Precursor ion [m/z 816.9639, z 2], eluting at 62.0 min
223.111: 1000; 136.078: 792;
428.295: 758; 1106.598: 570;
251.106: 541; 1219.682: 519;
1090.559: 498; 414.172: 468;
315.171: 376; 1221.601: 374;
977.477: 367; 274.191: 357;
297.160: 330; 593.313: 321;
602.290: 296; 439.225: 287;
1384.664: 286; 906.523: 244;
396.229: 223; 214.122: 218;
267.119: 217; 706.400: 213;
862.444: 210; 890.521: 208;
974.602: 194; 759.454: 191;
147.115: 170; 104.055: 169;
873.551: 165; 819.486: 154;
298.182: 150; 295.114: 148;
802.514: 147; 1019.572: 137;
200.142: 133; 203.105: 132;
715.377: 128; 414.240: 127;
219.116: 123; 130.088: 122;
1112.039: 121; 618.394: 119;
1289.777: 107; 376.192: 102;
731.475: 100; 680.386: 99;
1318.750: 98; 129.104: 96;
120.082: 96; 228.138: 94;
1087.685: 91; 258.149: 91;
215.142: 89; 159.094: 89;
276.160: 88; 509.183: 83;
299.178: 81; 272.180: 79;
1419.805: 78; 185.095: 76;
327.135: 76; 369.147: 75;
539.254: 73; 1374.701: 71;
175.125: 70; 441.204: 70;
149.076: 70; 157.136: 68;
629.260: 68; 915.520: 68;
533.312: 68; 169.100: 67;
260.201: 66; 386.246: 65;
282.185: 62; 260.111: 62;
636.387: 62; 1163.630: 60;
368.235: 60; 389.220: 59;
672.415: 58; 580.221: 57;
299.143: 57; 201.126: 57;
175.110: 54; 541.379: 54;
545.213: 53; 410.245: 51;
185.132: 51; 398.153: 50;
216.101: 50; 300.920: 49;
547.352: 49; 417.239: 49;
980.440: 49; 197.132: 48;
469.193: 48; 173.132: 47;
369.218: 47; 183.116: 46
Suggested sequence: VNTVISEAILGFDVR - 99%
Modified residues: none | Explained intensity: 26% | Backbone bonds with an ion: 11 of 14 | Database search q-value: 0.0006 | Source protein: Enolase (eno, A0A2R7ZY60) | Species: Carnobacterium divergens | Neutral mass: 1631.913 Da | Termini: one end was not made by the enzyme | Stretches of unproven order: V1-N2, G11-F12, V14-R15
Annotation: 120.08 immonium F, 214.12 b2+, 274.19 y2+, 297.16 b3-H2O+, 315.17 b3+, 386.25 a4+, 389.22 y3+, 396.23 b4-H2O+, 410.25 y7++, 414.24 b4+, 593.31 y5+, 706.40 y6+, 819.49 y7+, 890.52 y8+, 1019.57 y9+, 1106.60 y10+, 1219.68 y11+, 1318.75 y12+, 1419.81 y13+

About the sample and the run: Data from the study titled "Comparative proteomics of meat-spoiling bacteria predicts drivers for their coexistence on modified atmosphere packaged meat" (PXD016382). The enzyme used for digestion was trypsin. Tandem mass spectra were obtained on Q Exactive HF-X by means of HCD fragmentation.